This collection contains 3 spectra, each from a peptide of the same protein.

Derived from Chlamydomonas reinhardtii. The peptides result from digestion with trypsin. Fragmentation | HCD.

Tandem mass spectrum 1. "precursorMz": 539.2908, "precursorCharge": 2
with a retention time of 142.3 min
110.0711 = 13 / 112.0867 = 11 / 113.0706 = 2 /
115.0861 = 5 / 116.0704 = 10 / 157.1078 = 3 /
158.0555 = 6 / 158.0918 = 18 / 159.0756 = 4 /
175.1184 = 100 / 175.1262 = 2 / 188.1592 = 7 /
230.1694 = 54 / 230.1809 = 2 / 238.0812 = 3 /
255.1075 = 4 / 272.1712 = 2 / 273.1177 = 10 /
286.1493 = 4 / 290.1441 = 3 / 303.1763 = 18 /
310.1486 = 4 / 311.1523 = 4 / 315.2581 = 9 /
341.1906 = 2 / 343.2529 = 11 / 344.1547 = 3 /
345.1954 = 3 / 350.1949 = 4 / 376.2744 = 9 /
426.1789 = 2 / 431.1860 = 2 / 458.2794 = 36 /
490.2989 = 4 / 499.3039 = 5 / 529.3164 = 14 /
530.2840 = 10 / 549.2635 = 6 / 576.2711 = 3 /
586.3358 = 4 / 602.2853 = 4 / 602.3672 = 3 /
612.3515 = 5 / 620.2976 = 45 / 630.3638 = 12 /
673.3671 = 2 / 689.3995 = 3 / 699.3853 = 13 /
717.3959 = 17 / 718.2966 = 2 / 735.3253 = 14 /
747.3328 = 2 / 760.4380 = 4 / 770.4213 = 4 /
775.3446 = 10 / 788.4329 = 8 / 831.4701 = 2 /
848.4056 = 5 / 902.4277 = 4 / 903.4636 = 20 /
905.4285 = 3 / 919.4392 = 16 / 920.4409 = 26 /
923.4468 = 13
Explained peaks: 112.09: imm(R-NH3), 157.11: y1-H2O, 158.09: y1-NH3, 159.08: internal SA, 175.12: y1, 230.17: intact tag, 273.12: y2-NH3, 290.14: y2, 315.26: a1, 343.25: b1, 344.15: y3-NH3, 431.19: y4-NH3, 458.28: b2, 529.32: b3, 530.28: precursor-H2O^2+, 549.26: y5, 602.29: y6-H2O, 602.37: a4, 612.35: b4-H2O, 620.30: y6, 630.36: b4, 689.40: a5, 699.39: b5-H2O, 717.40: b5, 718.30: y7-NH3, 735.33: y7, 760.44: a6, 770.42: b6-H2O, 788.43: b6, 903.46: b7
Likeliest peptide: [+229.1629]-LDATSADR
Chance of being right: 0.99
Also possible: none close

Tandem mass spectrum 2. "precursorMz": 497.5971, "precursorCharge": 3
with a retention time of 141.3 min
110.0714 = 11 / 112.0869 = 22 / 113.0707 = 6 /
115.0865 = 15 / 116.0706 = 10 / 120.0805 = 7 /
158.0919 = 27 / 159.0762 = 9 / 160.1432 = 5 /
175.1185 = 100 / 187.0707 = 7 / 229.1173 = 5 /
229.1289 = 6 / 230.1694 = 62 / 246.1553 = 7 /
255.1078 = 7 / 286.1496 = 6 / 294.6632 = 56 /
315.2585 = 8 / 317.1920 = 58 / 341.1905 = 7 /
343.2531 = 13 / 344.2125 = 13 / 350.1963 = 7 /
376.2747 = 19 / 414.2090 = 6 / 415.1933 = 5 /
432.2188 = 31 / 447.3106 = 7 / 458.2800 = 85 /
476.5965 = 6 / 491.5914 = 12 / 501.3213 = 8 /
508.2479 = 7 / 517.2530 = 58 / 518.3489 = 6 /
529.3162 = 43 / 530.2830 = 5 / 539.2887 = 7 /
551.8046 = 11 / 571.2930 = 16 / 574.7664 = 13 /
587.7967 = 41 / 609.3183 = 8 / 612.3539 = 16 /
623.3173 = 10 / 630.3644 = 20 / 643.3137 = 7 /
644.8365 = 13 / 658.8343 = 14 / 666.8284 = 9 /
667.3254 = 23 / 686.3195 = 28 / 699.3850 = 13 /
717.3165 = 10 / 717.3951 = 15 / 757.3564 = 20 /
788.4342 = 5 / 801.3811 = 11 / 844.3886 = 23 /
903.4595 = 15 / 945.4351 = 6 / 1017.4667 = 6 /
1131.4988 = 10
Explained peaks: 112.09: imm(R-NH3), 158.09: y1-NH3, 159.08: internal SA, 175.12: y1, 187.07: internal DA, 229.13: y2-NH3, 230.17: intact tag, 246.16: y2, 286.15: y5-NH3^2+, 294.66: y5^2+, 315.26: a1, 317.19: y3, 343.25: b1, 414.21: y4-H2O, 415.19: y4-NH3, 432.22: y4, 458.28: b2, 491.59: precursor-H2O^3+, 501.32: a3, 508.25: y10-H2O^2+, 517.25: y10^2+, 529.32: b3, 530.28: b8^2+, 571.29: y5-NH3, 574.77: y11^2+, 587.80: b9^2+, 612.35: b4-H2O, 623.32: b10^2+, 630.36: b4, 658.83: b11^2+, 686.32: y6-NH3, 699.39: b5-H2O, 717.40: b5, 757.36: y7-NH3, 788.43: b6, 844.39: y8-NH3, 903.46: b7, 945.44: y9-NH3, 1131.50: y11-NH3
Likeliest peptide: [+229.1629]-LDATSADRDAAR
Chance of being right: 0.99
Also possible: none close

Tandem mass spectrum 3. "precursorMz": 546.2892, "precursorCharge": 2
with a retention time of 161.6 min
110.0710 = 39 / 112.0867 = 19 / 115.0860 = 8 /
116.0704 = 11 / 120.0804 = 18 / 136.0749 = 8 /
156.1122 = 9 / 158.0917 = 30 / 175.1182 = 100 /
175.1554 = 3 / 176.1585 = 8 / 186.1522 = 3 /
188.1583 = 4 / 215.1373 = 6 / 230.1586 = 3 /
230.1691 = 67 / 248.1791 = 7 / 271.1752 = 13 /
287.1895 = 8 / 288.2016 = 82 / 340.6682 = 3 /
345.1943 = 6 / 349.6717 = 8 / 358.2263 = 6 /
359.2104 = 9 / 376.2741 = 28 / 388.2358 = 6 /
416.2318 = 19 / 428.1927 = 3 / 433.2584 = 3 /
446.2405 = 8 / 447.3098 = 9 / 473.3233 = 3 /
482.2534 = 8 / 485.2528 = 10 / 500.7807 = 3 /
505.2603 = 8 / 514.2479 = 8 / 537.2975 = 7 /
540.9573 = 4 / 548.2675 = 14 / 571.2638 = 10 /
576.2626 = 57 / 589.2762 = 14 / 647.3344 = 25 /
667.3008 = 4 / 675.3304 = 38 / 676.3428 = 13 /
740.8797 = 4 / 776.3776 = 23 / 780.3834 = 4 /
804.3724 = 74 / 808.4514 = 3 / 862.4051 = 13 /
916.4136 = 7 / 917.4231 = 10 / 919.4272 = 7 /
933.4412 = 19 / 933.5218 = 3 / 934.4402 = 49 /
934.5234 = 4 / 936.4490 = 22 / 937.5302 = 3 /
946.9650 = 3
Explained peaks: 112.09: imm(R-NH3), 158.09: y1-NH3, 175.12: y1, 230.17: intact tag, 271.18: y2-NH3, 287.19: b1, 288.20: y2, 388.24: a2, 416.23: b2, 548.27: a3, 576.26: b3, 647.33: a4, 675.33: b4, 676.34: y5, 776.38: a5, 804.37: b5
Likeliest peptide: [+229.1629]-GEC[+57.0215]VELR
Chance of being right: 0.99
Also possible: none close

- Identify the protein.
  Uncharacterized protein (CHLRE_12g542700v5, A0A2K3D6S4).